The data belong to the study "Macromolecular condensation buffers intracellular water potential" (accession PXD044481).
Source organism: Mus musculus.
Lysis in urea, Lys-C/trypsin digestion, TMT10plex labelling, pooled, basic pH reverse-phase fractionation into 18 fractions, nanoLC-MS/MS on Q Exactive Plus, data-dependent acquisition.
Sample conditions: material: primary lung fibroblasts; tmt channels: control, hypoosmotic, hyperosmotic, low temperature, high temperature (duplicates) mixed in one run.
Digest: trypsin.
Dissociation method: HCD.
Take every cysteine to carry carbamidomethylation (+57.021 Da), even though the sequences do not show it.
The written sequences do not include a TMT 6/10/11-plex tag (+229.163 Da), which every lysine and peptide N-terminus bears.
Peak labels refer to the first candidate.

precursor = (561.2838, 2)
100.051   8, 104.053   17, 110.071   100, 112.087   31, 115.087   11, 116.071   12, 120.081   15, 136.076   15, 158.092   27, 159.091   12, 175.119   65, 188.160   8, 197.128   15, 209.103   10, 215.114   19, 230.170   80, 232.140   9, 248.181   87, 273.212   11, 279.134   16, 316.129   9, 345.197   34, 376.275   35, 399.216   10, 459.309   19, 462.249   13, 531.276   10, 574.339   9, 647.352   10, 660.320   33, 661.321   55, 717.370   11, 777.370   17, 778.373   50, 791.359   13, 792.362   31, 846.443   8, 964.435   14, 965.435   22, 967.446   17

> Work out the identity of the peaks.
104.053 is imm(M) | 112.087 is imm(R-NH3) | 158.092 is y1-NH3 | 159.091 is imm(W) | 175.119 is y1 | 215.114 is y2-NH3 | 230.170 is cleaved tag | 232.140 is y2 | 345.197 is b1 | 462.249 is y4 | 531.276 is b2 | 660.320 is b3 | 777.370 is y6 | 791.359 is b4

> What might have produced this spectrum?
* DWEMVGR | 99%

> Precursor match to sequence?
m/z calculated: 561.2842. Resulting error: -0.7 ppm.

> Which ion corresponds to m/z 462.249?
At m/z 462.249 the ion is y4, which denotes the last 4 residues (MVGR), charge 1+.

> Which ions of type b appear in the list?
b1, b2, b3 and b4.